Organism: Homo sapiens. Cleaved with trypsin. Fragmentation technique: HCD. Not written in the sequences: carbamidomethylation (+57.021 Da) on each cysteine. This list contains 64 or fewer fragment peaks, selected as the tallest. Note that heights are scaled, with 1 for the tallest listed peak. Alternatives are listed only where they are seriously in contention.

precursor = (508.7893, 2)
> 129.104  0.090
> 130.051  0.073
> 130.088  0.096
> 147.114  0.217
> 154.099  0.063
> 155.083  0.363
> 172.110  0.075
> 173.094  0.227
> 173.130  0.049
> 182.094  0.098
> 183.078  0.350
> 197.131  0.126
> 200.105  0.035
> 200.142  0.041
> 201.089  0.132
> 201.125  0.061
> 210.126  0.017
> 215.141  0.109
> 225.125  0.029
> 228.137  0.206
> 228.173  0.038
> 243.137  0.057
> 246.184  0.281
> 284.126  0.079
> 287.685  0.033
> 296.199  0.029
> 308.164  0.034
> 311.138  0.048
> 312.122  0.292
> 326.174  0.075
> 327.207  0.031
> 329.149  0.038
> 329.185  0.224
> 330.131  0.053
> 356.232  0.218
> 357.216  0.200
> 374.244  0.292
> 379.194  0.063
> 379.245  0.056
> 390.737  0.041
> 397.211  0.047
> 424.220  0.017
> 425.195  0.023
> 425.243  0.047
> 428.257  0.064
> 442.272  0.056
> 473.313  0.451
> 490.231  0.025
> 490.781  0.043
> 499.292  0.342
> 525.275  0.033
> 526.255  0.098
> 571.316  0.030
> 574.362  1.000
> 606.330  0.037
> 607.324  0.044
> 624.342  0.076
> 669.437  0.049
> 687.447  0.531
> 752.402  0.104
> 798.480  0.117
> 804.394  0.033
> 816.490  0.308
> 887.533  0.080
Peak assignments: 129.104 is y1-H2O | 130.088 is y1-NH3 | 147.114 is y1 | 172.110 is a2 | 173.094 is int. AE-CO | 173.130 is int. TV-CO | 182.094 is b2-H2O | 183.078 is b2-NH3 | 197.131 is int. LT-H2O | 200.105 is b2 | 200.142 is int. VQ-CO | 201.089 is int. AE | 201.125 is int. TV | 215.141 is int. LT | 225.125 is int. EL-H2O | 228.137 is int. VQ | 228.173 is y2-H2O | 243.137 is int. EL | 246.184 is y2 | 287.685 is y5(2+) | 311.138 is b3-H2O | 312.122 is b3-NH3 | 327.207 is int. VQV | 329.149 is b3 | 329.185 is int. TVQ | 356.232 is y3-H2O | 357.216 is y3-NH3 | 374.244 is y3 | 424.220 is b4-H2O | 428.257 is int. TVQV | 442.272 is int. LTVQ | 473.313 is y4 | 499.292 is prec-H2O(2+) | 525.275 is b5-H2O | 526.255 is b5-NH3 | 574.362 is y5 | 624.342 is b6-H2O | 669.437 is y6-H2O | 687.447 is y6 | 752.402 is b7-H2O | 798.480 is y7-H2O | 816.490 is y7 | 887.533 is y8
ID: QAELTVQVK at M+1 (confidence 90%)
PTMs: none
Chemical formula: C44H78N12O15
Bonds covered: 8 of 8
Species: Homo sapiens
Residues whose order the peaks leave open: none